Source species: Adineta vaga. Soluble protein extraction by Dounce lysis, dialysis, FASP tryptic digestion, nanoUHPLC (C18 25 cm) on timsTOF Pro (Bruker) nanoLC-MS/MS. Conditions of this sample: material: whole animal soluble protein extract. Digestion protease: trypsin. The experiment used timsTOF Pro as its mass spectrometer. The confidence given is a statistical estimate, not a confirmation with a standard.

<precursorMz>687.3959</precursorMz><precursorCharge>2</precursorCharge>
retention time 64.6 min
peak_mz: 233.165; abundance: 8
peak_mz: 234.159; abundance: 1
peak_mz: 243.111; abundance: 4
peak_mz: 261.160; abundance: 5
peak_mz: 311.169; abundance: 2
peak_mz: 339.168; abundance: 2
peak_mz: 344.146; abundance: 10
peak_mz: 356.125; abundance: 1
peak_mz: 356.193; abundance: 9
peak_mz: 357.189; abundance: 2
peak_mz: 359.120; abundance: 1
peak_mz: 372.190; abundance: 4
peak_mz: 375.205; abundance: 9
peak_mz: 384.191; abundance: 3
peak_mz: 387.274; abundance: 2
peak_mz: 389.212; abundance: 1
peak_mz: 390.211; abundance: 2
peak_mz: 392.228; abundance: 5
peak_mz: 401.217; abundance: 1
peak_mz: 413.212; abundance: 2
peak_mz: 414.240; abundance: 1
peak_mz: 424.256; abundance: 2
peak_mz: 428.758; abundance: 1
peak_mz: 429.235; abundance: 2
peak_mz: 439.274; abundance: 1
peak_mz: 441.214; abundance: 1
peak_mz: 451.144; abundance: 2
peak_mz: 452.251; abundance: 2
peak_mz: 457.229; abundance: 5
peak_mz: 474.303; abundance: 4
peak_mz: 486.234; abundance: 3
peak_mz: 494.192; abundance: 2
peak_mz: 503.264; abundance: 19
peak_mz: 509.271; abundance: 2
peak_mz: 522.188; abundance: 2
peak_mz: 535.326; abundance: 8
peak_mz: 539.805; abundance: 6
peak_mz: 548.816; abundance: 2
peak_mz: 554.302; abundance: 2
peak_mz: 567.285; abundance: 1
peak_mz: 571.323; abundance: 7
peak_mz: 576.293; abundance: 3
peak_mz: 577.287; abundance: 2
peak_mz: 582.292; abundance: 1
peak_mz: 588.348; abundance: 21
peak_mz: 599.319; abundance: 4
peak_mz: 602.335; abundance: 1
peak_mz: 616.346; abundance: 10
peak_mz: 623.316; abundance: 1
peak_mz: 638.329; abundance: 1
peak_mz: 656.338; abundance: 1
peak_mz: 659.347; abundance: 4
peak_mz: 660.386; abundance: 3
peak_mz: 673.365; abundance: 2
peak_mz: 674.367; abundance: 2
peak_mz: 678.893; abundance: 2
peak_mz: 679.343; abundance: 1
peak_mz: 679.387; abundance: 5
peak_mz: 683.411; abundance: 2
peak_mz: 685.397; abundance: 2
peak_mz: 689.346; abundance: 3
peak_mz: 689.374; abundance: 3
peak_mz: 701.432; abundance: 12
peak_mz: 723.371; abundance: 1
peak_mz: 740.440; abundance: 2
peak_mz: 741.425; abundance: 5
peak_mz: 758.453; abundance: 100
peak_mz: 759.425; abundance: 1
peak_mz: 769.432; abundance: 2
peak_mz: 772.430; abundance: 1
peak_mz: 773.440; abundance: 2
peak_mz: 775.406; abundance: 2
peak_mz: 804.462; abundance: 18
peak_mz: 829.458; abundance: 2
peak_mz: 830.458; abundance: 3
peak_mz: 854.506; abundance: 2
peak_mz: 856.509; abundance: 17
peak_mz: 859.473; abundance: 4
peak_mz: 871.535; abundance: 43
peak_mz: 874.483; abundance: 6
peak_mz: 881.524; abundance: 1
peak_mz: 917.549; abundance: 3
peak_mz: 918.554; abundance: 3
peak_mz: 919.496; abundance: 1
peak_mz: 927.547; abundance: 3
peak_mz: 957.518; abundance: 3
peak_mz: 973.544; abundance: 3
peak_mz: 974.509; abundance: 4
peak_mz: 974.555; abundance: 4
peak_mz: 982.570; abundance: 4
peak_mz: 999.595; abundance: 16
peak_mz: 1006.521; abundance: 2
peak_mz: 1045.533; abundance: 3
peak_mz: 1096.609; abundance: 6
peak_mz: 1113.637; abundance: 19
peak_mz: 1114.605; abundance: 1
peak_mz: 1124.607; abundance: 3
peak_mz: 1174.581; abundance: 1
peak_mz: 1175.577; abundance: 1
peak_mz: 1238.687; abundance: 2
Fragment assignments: {"y7": 758.45, "y8": 871.54, "y5": 588.35, "y10": 1113.64, "b4": 503.26, "y9": 999.60, "y6": 701.43, "b5": 616.35, "int. INQ": 356.19, "b3": 375.21, "a2": 233.17, "y5-NH3": 571.32, "y10-NH3": 1096.61, "y7-NH3": 741.43, "b2": 261.16, "b5-NH3": 599.32, "y4": 474.30, "y9-NH3": 982.57, "int. NQ": 243.11, "int. GINS": 372.19, "b4-NH3": 486.23, "y3": 387.27, "prec-NH3++": 678.89, "int. NQIG": 413.21, "b3-H2O": 357.19, "b7-NH3": 769.43, "y10-NH3++": 548.82, "b6": 673.37, "y7-H2O": 740.44, "y8-NH3": 854.51, "b6-NH3": 656.34}
Peptide: FINQIGINSLVR (0.99)
Formula: C62H104N18O17
Theoretical neutral mass: 1372.7827 Da
Explained intensity: 62%
Bonds covered: 8 of 11
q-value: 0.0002